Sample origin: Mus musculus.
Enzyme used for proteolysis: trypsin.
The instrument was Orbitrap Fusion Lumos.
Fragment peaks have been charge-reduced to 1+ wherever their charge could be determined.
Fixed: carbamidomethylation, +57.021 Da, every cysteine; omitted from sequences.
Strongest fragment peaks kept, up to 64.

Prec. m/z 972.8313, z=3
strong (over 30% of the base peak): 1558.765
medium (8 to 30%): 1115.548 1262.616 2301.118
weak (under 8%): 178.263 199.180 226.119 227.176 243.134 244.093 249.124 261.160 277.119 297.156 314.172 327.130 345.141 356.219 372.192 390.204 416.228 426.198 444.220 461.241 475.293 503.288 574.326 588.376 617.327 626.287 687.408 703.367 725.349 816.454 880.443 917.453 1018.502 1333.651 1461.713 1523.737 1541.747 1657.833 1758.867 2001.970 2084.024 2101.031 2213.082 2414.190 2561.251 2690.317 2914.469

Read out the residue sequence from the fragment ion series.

The precursor m/z of 972.8313 at charge 3+ translates to a neutral mass of 2915.472 Da.

We read the y series from the C-terminus, starting from water plus a proton (19.018):
y 617.327: +598.309 = an unread stretch
y 917.453: +300.126 = a gap that fits H + Y, or N + W (order open)
y 1018.502: +101.049 = T
y 1115.548: +97.046 = P
y 1262.616: +147.068 = F
y 1333.651: +71.035 = A
y 1461.713: +128.062 = Q
y 1558.765: +97.052 = P
y 1657.833: +99.068 = V
y 1758.867: +101.034 = T
y 2001.970: +243.103 = a gap that fits D + K, or D + Q, or E + N, or G + W (order open)
y 2101.031: +99.061 = V
y 2301.118: +200.087 = a gap that fits A + E (order open)
y 2414.190: +113.072 = L/I
y 2561.251: +147.061 = F
Last y -> MH+ (whole peptide): 355.23 = an unread stretch

Stepping through the b ions from the N-terminus, beginning from a proton (1.007):
b2 227.176: +226.169 = tentatively L/I + L/I
b3 356.219: +129.043 = E
b4 503.288: +147.069 = F
b6 687.408: +184.120 = a gap that fits A + L/I (order open)
b7 816.454: +129.046 = E

Joining the ladders at b 687.408 and y 2301.118: 71.04 = A

These steps get as far as [226.169]EFLAEV[243.103]TVPQAFPT[300.126][598.309], leaving the gaps open. L stands for leucine or isoleucine, which have the same mass.

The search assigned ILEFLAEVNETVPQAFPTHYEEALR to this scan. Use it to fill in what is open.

IL weighs 226.168, for the gap of 226.169.
NE weighs 243.086, for the gap of 243.103.
HY weighs 300.122, for the gap of 300.126.
EEALR weighs 598.307, for the gap of 598.309.
Its calculated mass is 2915.471 Da, and the precursor gives 2915.472.

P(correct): 99%
Explained peaks: 199.180 = a2; 226.119 = PQ internal; 227.176 = b2; 243.134 = LE internal; 244.093 = NE internal; 249.124 = EF-CO internal; 261.160 = FL internal; 277.119 = EF internal; 297.156 = PQA internal; 314.172 = LAE internal; 327.130 = NET-H2O internal; 345.141 = NET internal; 356.219 = b3; 372.192 = LEF-H2O internal; 390.204 = LEF internal; 461.241 = EFLA internal; 475.293 = a4; 503.288 = b4; 617.327 = y5; 687.408 = b6; 816.454 = b7; 917.453 = y7; 1018.502 = y8; 1115.548 = y9; 1262.616 = y10; 1333.651 = y11; 1461.713 = y12; 1541.747 = y13-NH3; 1558.765 = y13; 1657.833 = y14; 1758.867 = y15; 2001.970 = y17; 2084.024 = y18-NH3; 2101.031 = y18; 2301.118 = y20; 2414.190 = y21; 2561.251 = y22; 2690.317 = y23